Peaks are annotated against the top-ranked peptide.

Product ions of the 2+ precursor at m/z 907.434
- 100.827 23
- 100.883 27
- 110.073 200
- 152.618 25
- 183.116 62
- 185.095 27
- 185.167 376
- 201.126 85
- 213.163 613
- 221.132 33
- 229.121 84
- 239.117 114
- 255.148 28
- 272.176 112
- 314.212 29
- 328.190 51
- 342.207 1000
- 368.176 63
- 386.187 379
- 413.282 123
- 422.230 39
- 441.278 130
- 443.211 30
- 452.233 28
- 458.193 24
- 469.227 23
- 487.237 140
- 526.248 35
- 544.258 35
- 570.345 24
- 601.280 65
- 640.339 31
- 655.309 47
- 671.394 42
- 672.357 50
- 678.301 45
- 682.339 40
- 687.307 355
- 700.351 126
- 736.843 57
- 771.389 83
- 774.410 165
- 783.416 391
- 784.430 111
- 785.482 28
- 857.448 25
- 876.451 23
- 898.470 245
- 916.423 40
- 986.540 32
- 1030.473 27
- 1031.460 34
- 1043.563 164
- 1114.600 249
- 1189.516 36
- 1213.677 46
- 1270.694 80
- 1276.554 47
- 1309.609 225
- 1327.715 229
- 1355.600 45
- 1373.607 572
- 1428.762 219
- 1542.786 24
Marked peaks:
  422.230 y(4)
  640.339 y(6) +FA
  916.423 y(8) +EM[Oxidation]
  1189.516 y(11) +GTD
  1276.554 y(12) +S
  1373.607 y(13) +P
  687.307 y(13)^2
  736.843 y(14)^2 +V
  213.163 b(2) +LV
  342.207 b(3) +E
  441.278 b(4) +V
  898.470 b(9)
  1309.609 y(13)-CH4SO
  1355.600 y(13)-H2O
  655.309 y(13)-CH4SO^2
  678.301 y(13)-H2O^2
  185.167 a(2)
  314.212 a(3)
  413.282 a(4)
  185.095 PS internal
  201.126 VE-CO internal
  229.121 VE internal
  328.190 VEV internal
  458.193 PSGTD internal
Top candidate: LVEVPSGTDEM[Oxidation]FASSTK [90%]
Elemental formula: C77H124N18O30S; Calculated mass: 1812.8451 Da; Matched intensity: 54%; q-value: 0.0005; Order not shown by the fragments: L1-V2, G7-D9, E10-M11, F12-A13, S14-K17

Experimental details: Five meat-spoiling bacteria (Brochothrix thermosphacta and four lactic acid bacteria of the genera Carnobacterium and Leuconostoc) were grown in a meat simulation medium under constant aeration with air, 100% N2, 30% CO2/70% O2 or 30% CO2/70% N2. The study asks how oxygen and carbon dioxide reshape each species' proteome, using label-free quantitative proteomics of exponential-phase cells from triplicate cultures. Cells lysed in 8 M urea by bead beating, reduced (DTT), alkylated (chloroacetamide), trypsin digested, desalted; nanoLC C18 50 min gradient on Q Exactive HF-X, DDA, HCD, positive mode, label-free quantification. Protein cleavage by trypsin. For these measurements the instrument was Q Exactive HF-X and fragmentation was done by HCD.